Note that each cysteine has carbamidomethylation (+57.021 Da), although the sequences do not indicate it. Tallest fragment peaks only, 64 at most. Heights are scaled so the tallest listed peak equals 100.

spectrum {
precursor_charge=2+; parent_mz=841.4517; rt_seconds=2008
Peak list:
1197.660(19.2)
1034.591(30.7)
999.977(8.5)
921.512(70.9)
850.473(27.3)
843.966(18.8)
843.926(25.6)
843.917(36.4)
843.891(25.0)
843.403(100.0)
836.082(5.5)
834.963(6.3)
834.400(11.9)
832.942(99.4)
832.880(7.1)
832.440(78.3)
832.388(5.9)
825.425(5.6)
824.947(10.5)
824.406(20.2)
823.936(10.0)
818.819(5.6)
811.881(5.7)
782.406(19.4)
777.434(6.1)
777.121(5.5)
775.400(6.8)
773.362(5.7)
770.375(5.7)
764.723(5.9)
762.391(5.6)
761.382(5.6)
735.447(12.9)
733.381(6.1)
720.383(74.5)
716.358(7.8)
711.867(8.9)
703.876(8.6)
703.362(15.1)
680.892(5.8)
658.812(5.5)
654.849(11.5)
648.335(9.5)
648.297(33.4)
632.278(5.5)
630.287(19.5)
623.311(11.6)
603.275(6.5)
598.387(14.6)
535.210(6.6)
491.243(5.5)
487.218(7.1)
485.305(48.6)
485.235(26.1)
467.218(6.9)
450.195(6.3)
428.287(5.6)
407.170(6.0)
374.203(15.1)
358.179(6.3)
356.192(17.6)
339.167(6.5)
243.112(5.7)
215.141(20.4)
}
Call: EINQYIADHIGPIAK
Reliability: firm, 99%
Modifications: none
Intensity explained: 56%
Measured neutral mass: 1680.889 Da
Fragment assignments: y4 (428.287), y5 (485.305), y6 (598.387), y7 (735.447), y8 (850.473), y9 (921.512), y10 (1034.591), y11 (1197.660), y13 2+ (720.383), b4 (485.235), b5 (648.297), b6 (761.382), y12-NH3 2+ (654.849), y13-NH3 2+ (711.867), b3-H2O (339.167), b4-H2O (467.218), b5-H2O (630.287), a2 (215.141), a6 (733.381), parent-H2O 2+ (832.440), parent-NH3 2+ (832.942), INQ internal (356.192)

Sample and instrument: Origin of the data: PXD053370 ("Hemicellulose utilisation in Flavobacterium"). In terms of species, the sample is from Flavobacterium sp. F52. Experimental condition: material: whole cells; medium: minimal A medium with glucose. Digest: trypsin. Instrument | Orbitrap Fusion.